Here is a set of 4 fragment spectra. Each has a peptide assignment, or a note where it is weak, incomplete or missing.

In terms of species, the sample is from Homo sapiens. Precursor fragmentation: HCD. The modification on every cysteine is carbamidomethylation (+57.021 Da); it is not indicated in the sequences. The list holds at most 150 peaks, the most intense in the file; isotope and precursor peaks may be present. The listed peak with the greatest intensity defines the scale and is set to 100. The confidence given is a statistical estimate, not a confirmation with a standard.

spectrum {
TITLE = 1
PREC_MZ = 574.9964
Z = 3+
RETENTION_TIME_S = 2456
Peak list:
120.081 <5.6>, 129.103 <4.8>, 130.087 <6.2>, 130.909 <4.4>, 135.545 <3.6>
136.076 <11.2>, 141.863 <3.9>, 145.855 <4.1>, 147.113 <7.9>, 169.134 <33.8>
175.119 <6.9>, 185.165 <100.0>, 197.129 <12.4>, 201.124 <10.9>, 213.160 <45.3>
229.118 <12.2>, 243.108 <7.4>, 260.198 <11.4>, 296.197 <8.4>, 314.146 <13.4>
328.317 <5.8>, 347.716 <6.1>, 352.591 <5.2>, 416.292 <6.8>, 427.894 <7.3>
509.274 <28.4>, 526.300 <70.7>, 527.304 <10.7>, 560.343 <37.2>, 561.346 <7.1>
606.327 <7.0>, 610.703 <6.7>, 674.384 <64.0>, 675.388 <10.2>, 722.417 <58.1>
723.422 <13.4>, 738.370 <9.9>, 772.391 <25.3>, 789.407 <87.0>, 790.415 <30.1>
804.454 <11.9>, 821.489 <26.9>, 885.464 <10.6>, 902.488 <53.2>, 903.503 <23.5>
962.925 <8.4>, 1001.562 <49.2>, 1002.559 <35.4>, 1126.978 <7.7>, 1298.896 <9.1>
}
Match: VIANQPVVIDNGSGVIK - 0.99
Modifications: none; Monoisotopic mass: 1721.9676 Da; Explained intensity: 88%
Ions assigned: a2 185.17, y8 789.41, b5 526.30, y7 674.38, b7 722.42, y9 902.49, y10 1001.56, b2 213.16, y6 560.34, y10 13C 1002.56, int PV-CO 169.13, y8 13C 790.42, b5-NH3 509.27, b8 821.49, y8-NH3 772.39, int ANQ 314.15, b7 13C 723.42, int PV 197.13, int ID 229.12, b8-NH3 804.45, y2 260.20, int ID-CO 201.12, b5 13C 527.30, y9-NH3 885.46, y7 13C 675.39, int PVV 296.20, y1 147.11, int NQ 243.11, y6 13C 561.35, b6-NH3 606.33, y4 416.29, y1-NH3 130.09, y1-H2O 129.10

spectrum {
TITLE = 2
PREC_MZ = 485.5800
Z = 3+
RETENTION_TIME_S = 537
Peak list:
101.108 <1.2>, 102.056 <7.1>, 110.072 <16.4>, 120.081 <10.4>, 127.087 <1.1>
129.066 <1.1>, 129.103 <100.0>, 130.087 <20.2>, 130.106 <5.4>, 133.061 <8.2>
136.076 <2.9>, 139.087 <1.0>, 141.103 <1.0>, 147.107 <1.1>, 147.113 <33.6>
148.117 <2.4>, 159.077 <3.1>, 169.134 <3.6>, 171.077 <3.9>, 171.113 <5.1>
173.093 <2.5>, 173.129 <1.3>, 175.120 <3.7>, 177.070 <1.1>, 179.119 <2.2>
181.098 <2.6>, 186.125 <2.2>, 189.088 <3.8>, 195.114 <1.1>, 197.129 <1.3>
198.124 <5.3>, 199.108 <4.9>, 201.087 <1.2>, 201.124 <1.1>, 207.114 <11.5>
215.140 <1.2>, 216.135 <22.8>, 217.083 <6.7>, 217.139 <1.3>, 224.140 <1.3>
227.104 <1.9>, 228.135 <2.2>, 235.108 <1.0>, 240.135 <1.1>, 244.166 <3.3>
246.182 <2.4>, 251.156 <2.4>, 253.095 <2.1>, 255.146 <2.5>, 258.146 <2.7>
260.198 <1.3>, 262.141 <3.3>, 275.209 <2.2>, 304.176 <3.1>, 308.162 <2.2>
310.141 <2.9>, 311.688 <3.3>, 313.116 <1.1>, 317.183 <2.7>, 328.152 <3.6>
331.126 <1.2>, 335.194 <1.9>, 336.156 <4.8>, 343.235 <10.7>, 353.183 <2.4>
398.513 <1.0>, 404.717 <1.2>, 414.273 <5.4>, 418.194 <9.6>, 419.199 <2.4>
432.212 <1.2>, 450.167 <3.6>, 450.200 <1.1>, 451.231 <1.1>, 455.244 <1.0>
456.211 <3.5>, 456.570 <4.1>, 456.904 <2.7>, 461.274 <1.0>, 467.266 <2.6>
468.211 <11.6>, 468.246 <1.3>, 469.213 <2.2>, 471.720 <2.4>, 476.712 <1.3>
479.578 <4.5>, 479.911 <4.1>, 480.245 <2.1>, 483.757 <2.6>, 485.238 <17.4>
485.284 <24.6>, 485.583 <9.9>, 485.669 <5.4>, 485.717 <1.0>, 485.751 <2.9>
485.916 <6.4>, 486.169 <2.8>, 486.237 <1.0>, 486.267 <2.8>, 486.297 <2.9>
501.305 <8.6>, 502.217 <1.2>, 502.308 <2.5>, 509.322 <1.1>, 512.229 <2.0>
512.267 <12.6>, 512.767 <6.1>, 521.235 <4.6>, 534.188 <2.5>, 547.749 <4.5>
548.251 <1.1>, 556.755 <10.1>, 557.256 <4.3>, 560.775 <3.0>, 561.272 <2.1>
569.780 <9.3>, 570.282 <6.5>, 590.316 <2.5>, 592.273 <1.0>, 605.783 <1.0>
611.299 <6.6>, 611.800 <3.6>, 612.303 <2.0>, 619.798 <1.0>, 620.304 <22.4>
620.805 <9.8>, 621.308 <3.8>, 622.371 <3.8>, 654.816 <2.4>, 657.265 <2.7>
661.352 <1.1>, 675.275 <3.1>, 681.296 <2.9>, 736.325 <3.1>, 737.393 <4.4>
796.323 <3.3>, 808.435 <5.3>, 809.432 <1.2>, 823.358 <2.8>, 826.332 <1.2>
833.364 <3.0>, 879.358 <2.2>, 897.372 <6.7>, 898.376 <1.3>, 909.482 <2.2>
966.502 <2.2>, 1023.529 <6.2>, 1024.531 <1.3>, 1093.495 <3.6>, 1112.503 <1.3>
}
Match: QSTPSKAADFM(ox)KK - 0.35; or other - 0.65
Ions assigned: y1-H2O 129.10, y1 147.11, y1-NH3 130.09, y9-H2O^2 512.27, imm. F 120.08, parent^3 485.58, y9-H2O 1023.53, y9-H2O^2 13C 512.77, y1-H2O 13C 130.11, parent-H2O^3 479.58, parent-H2O^3 13C 479.91, y1 13C 148.12, b12^2 654.82, y2 275.21, parent-H2O^3 13C2 480.25, y9-H2O 13C 1024.53, imm. K 101.11

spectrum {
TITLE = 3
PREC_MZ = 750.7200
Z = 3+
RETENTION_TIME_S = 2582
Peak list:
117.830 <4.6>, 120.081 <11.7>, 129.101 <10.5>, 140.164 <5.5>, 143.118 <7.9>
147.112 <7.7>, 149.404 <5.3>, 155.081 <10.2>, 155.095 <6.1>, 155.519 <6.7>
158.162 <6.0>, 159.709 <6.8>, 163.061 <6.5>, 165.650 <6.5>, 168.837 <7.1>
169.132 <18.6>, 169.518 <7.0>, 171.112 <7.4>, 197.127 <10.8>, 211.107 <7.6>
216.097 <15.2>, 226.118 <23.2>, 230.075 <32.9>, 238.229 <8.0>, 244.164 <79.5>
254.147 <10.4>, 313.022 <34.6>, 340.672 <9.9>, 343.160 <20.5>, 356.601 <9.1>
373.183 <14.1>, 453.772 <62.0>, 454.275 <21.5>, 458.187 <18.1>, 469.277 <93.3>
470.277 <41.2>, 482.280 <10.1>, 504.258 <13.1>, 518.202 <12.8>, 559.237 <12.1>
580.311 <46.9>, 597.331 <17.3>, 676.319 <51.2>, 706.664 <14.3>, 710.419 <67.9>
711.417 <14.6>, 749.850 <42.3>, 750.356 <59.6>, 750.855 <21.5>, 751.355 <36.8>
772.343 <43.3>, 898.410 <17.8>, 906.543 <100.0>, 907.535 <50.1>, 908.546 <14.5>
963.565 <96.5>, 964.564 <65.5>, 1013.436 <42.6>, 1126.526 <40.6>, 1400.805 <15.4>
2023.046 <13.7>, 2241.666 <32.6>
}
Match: NDLDSQVSQEGLGPVLQPQPK with an M+1 precursor - 0.90
Modifications: none; Monoisotopic mass: 2248.1335 Da; Explained intensity: 59%
Ions assigned: y8 906.54, y9 963.57, y4 469.28, y2 244.16, y6 710.42, y9 13C 964.56, y8^2 453.77, y5-NH3 580.31, b7 772.34, y4 13C 470.28, b2 230.08, int QP 226.12, y8^2 13C 454.28, b3 343.16, int PV-CO 169.13, b4 458.19, y5 597.33, int SQ 216.10, y6 13C 711.42, int PV 197.13, y1-H2O 129.10, int GPV 254.15, int GP 155.08, y9^2 482.28, int GL-CO 143.12, y1 147.11, int GL 171.11

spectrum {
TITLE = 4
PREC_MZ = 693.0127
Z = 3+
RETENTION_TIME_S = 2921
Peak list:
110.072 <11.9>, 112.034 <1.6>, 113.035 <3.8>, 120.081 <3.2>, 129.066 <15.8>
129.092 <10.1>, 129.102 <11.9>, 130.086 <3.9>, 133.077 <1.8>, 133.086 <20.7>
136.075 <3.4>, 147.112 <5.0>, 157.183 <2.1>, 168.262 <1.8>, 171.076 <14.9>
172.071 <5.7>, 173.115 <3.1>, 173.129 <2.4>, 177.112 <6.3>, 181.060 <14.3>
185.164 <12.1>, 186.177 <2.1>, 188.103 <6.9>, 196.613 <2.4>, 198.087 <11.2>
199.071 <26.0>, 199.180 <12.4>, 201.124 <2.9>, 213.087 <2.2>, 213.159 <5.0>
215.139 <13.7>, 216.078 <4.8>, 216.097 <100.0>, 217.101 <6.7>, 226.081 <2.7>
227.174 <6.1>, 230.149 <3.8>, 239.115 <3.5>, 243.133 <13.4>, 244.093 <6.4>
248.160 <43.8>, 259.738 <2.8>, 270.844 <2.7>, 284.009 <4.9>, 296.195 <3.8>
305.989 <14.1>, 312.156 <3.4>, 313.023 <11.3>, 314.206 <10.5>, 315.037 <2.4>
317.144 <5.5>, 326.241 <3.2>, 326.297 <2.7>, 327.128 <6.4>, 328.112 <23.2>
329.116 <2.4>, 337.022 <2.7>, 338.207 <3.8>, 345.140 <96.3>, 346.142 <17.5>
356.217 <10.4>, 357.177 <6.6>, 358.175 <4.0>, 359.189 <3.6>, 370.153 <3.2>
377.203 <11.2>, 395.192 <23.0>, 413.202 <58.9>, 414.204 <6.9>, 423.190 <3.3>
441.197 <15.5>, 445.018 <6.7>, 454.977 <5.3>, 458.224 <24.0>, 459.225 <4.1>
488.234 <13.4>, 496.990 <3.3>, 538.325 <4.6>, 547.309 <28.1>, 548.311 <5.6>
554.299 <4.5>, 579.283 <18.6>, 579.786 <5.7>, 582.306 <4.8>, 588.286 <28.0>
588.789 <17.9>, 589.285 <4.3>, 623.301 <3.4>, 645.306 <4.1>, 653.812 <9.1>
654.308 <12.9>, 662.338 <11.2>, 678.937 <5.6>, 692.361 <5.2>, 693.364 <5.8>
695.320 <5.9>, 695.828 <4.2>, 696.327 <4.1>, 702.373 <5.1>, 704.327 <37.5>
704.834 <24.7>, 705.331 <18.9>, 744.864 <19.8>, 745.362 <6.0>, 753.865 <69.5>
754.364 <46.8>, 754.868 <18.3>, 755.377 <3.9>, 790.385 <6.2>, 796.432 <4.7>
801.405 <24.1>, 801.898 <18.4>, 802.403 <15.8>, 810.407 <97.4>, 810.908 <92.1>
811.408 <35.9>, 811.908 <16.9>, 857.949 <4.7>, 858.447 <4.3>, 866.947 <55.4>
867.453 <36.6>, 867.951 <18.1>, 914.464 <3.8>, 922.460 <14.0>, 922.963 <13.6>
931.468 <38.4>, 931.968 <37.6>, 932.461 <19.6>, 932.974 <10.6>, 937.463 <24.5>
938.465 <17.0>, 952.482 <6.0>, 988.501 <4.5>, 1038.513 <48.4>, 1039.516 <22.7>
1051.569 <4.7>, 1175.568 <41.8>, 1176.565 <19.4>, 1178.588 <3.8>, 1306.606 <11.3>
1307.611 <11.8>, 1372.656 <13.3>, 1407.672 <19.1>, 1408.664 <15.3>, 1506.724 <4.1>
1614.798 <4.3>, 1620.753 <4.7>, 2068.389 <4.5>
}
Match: TNEIIVTMHTFQDGLETK - 0.99
Modifications: none; Monoisotopic mass: 2076.0198 Da; Explained intensity: 79%
Ions assigned: b2 216.10, y14^2 810.41, b3 345.14, y14^2 13C 810.91, y13^2 753.87, y15^2 866.95, y9 1038.51, y13^2 13C 754.36, y2 248.16, y10 1175.57, y16^2 931.47, y16^2 13C 931.97, y12^2 704.33, y15^2 13C 867.45, y14^2 13C2 811.41, y5 547.31, y10^2 588.29, b2-NH3 199.07, y12^2 13C 704.83, y8 937.46, y14-H2O^2 801.41, b4 458.22, b3-NH3 328.11, y9 13C 1039.52, y13-H2O^2 744.86, y10 13C 1176.57, y12 1407.67, y12^2 13C2 705.33, y10-H2O^2 579.28, y13^2 13C2 754.87, y15^2 13C2 867.95, y10^2 13C 588.79, b3 13C 346.14, y8 13C 938.47, y14^2 13C3 811.91, b4-NH3 441.20, y12 13C 1408.66, y16-H2O^2 922.46, int EI-CO 215.14, y16-H2O^2 13C 922.96, int EI 243.13, y11^2 13C 654.31, int II-CO 199.18, int IV-CO 185.16, y1-H2O 129.10, imm. H 110.07, y11 13C 1307.61, y11 1306.61, b2-H2O 198.09, y3 377.20, y6 662.34, int IVT 314.21, int EII 356.22, y11^2 653.81, a2 188.10, b2 13C 217.10, int NEI 357.18, b3-H2O 327.13, int NE 244.09, y7 790.39, int II 227.17, y13-H2O^2 13C 745.36, y12-H2O^2 695.32, y10-H2O^2 13C 579.79, y5 13C 548.31, a3 317.14, y1 147.11, int IV 213.16, y15-H2O^2 857.95, y17^2 988.50, y15-H2O^2 13C 858.45, y12-H2O^2 13C 695.83, y12-H2O^2 13C2 696.33, b4 13C 459.23, y6-NH3 645.31, y13 1506.72, y1-NH3 130.09, y2-H2O 230.15, int IVT-H2O 296.20, int EII-H2O 338.21, y3-H2O 359.19, int HT 239.12, int IIV 326.24, imm. F 120.08, int TMH 370.15, int VT 201.12, int NE-H2O 226.08, b3-NH3 13C 329.12, int VT-CO 173.13